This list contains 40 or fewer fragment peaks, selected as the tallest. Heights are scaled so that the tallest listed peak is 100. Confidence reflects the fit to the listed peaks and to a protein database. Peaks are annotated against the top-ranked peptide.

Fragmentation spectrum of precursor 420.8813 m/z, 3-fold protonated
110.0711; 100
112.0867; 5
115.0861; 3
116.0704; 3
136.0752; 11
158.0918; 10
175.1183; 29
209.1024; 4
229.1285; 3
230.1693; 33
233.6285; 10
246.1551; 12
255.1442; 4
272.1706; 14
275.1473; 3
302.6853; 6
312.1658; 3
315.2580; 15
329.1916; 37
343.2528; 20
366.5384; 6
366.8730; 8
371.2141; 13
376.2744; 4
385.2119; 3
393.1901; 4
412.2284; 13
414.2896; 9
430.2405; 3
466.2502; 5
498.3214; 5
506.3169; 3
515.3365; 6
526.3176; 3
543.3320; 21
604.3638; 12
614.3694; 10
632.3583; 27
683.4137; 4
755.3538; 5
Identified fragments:
| m/z | ion |
|---|---|
| 175.1183 | y1+ |
| 272.1706 | y2+ |
| 343.2528 | b1+ |
| 414.2896 | b2+ |
| 543.3320 | b3+ |
| 614.3694 | b4+ |
| 158.0918 | y1-NH3+ |
| 255.1442 | y2-NH3+ |
| 412.2284 | y4-H3PO4+ |
| 275.1473 | y5-H3PO4++ |
| 315.2580 | a1+ |
| 515.3365 | a3+ |
| 209.1024 | AH internal |
| 110.0711 | imm(H) |
| 112.0867 | imm(R-NH3) |
| 230.1693 | whole tag |
Assignment: [+229.1629]-LAEAHAS[+79.9663]PR
Confidence: 99%
Alternatives: n/a
PTMs: a TMT 6/10/11-plex tag on the N-terminus and phosphorylation on S7
Formula: C48[13C]4H87N15[15N]O18P
Precursor error: -0.5 ppm
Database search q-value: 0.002
Stretches of unproven order: H5-S7

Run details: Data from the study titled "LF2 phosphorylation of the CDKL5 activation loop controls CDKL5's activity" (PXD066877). Source organism: Chlamydomonas reinhardtii. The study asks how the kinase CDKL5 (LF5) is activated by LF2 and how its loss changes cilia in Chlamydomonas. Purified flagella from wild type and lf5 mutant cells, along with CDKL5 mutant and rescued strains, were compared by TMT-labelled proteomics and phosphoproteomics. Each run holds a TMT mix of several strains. Conditions of this sample: method: TMT 6-plex, Q Exactive Plus. Enzyme: trypsin. The spectra were recorded with HCD fragmentation.